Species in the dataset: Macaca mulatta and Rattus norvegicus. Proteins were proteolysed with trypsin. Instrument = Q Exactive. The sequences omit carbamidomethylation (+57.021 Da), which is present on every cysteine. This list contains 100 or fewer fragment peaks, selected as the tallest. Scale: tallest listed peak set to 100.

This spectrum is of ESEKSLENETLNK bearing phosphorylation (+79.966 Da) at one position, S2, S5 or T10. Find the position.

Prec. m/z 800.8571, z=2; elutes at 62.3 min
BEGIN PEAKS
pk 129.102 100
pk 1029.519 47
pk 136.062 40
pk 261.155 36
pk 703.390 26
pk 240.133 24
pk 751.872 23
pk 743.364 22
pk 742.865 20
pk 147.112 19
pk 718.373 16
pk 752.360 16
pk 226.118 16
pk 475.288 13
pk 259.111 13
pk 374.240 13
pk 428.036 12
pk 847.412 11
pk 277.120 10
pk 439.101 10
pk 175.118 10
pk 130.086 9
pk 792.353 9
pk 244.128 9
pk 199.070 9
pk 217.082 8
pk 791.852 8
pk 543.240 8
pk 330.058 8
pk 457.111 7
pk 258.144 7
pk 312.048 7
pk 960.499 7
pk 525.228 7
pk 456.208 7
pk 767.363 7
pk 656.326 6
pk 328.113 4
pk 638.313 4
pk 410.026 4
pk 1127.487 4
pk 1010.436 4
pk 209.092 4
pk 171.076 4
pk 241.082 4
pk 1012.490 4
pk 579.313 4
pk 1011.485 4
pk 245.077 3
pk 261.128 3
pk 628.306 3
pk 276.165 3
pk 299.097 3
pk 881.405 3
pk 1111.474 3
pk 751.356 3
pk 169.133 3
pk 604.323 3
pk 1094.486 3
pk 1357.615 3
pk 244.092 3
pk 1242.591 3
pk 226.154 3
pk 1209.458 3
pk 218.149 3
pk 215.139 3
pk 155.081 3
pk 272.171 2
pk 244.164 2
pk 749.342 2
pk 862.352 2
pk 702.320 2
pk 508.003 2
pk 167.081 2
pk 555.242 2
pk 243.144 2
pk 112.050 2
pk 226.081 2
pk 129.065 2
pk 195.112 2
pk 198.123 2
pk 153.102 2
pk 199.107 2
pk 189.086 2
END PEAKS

The location is S5: ESEKS(+79.97)LENETLNK. Judged by b2 at 217.082, y10++ at 628.306 and y9 at 1127.487, the fit is to S5 and not to S2. There is a fit between y4 at 475.288, y6 at 718.373 and y7 at 847.412 and S5, and none between y4 at 475.288, y6 at 718.373 and y7 at 847.412 and T10.

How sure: secure, 99%
Explained peaks:
129.102: y1-H2O
130.086: y1-NH3
147.112: y1
189.086: a2
199.070: b2-H2O
217.082: b2
243.144: y2-H2O
244.128: y2-NH3
261.155: y2
328.113: b3-H2O
374.240: y3
456.208: b4-H2O
475.288: y4
543.240: b5-H3PO4
555.242: y9-H2O++
579.313: y10-H3PO4++
604.323: y5
628.306: y10++
656.326: b6-H3PO4
718.373: y6
751.872: precursor-H3PO4++
791.852: precursor-H2O++
792.353: precursor-NH3++
847.412: y7
960.499: y8
1029.519: y9-H3PO4
1127.487: y9
1209.458: b10-H2O
1242.591: b11-H3PO4